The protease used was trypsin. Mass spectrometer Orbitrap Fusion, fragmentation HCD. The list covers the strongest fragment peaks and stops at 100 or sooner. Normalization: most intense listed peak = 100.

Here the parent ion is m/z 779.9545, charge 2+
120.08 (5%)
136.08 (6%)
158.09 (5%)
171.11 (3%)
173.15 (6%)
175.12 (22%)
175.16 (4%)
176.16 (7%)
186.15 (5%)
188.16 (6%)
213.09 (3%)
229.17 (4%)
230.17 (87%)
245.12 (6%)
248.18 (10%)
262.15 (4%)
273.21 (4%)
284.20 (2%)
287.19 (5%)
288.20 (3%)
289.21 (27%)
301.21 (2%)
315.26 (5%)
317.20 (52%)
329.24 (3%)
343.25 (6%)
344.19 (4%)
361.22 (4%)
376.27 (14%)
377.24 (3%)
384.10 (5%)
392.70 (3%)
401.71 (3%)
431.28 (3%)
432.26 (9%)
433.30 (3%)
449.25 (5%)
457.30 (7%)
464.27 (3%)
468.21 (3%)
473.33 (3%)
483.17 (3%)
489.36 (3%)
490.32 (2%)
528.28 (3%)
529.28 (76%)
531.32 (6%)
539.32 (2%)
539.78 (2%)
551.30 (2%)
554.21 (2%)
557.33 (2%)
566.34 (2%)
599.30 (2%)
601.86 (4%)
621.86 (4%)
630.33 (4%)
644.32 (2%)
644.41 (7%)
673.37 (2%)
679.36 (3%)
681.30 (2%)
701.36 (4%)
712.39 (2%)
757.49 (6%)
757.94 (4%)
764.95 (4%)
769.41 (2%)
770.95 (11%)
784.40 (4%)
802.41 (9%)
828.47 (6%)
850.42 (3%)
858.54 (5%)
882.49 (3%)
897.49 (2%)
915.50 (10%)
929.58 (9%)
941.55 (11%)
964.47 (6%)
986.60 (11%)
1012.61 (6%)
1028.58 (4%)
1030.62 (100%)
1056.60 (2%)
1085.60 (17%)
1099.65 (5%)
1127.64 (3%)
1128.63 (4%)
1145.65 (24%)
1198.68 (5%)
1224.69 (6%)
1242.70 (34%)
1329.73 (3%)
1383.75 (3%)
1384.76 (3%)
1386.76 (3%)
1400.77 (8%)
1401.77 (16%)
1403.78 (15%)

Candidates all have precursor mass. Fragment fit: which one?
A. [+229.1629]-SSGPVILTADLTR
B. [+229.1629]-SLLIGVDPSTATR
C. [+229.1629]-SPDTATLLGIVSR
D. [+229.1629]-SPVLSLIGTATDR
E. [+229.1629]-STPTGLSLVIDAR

It's C: [+229.1629]-SPDTATLLGIVSR.

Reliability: 99%
Assigned peaks: 158.09 is y1-NH3+ | 171.11 is internal-LG | 175.12 is y1+ | 213.09 is internal-PD | 230.17 is cleaved tag | 245.12 is y2-NH3+ | 262.15 is y2+ | 284.20 is internal-LLG | 289.21 is a1+ | 317.20 is b1+ | 344.19 is y3-NH3+ | 361.22 is y3+ | 529.28 is b3+ | 531.32 is y5+ | 599.30 is internal-PDTATL | 621.86 is y12++ | 630.33 is b4+ | 644.41 is y6+ | 673.37 is a5+ | 701.36 is b5+ | 757.49 is y7+ | 770.95 is parent-H2O++ | 784.40 is b6-H2O+ | 802.41 is b6+ | 858.54 is y8+ | 897.49 is b7-H2O+ | 915.50 is b7+ | 929.58 is y9+ | 1012.61 is y10-H2O+ | 1028.58 is b8+ | 1030.62 is y10+ | 1085.60 is b9+ | 1127.64 is y11-H2O+ | 1128.63 is y11-NH3+ | 1145.65 is y11+ | 1198.68 is b10+ | 1224.69 is y12-H2O+ | 1242.70 is y12+